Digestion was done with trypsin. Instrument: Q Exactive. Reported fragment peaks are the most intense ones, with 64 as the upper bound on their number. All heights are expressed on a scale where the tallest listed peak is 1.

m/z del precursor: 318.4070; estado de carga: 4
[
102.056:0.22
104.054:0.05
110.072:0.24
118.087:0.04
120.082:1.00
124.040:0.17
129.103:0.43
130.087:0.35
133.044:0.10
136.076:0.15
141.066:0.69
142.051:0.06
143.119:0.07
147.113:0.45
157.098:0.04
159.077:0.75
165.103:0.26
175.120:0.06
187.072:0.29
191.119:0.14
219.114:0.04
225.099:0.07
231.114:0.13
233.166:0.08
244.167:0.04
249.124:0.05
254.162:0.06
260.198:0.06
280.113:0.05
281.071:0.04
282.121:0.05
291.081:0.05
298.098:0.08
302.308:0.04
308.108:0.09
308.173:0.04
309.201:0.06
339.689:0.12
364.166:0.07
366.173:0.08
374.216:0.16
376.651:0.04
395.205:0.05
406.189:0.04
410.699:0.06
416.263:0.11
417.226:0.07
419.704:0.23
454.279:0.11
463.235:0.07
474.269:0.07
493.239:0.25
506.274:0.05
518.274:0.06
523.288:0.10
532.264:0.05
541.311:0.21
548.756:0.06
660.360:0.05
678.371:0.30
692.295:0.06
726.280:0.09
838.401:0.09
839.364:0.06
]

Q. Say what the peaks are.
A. {"y1": 147.113, "y2": 260.198, "y4": 454.279, "y5": 541.311, "y6": 678.371, "y6 2+": 339.689, "y7": 838.401, "y7 2+": 419.704, "y8 2+": 493.239, "b2": 157.098, "y1-NH3": 130.087, "y6-H2O": 660.360, "y7-H2O 2+": 410.699, "y9-H2O 2+": 548.756, "a2": 129.103, "internal-GE-CO": 159.077, "internal-GE": 187.072, "internal-HS": 225.099, "internal-FC[Carbamidomethyl]-CO": 280.113, "internal-SHG": 282.121, "internal-C[Carbamidomethyl]H": 298.098, "internal-FC[Carbamidomethyl]": 308.108, "internal-HGI": 308.173, "internal-SHGI": 395.205, "Imm-E": 102.056, "Imm-H": 110.072, "Imm-F": 120.082, "Imm-C(cam)": 133.044}

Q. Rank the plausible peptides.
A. VGEFC[Carbamidomethyl]HSHGIK
Conf.: almost certain, 99%
Other possibilities: none found

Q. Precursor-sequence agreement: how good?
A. From the calculated m/z, 318.4054, an error of +5.1 ppm follows.